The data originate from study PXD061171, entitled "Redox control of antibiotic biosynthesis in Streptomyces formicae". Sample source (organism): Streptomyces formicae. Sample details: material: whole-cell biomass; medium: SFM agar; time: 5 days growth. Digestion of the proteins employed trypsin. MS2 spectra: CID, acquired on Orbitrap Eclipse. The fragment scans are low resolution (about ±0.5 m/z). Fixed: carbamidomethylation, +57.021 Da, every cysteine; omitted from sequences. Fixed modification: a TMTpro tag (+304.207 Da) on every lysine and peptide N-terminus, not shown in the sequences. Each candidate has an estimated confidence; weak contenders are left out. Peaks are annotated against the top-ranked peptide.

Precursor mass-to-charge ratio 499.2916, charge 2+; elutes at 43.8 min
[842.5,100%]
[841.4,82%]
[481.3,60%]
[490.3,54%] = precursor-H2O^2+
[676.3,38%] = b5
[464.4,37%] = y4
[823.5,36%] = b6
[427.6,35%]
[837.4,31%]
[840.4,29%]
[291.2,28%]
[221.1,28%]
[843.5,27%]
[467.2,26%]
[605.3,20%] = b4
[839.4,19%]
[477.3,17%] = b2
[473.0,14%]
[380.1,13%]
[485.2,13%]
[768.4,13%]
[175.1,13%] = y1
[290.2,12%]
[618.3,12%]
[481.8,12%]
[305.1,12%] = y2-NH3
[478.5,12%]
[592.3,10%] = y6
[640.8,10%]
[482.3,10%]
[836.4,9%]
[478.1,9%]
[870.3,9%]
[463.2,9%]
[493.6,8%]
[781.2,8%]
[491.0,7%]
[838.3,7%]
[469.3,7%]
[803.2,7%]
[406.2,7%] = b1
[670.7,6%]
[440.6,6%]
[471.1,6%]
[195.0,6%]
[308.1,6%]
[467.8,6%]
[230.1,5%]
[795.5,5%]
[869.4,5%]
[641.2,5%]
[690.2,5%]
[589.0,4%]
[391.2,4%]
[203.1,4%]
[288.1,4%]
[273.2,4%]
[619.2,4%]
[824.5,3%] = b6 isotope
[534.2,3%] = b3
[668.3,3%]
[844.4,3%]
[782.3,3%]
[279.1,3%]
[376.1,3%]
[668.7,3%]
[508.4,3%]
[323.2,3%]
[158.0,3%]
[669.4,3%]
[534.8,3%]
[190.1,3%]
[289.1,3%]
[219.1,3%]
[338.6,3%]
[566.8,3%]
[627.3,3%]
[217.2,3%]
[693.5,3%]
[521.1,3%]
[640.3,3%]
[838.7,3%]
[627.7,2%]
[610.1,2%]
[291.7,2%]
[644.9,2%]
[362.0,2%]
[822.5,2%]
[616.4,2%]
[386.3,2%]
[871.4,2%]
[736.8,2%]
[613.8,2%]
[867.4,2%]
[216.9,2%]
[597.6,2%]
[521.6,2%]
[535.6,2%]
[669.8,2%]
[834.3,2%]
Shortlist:
- TAGAAFR (99%)
PTMs: only the fixed ones; Chemical formula: C38[13C]7H73N11[15N]2O12; Share of listed intensity explained: 23%; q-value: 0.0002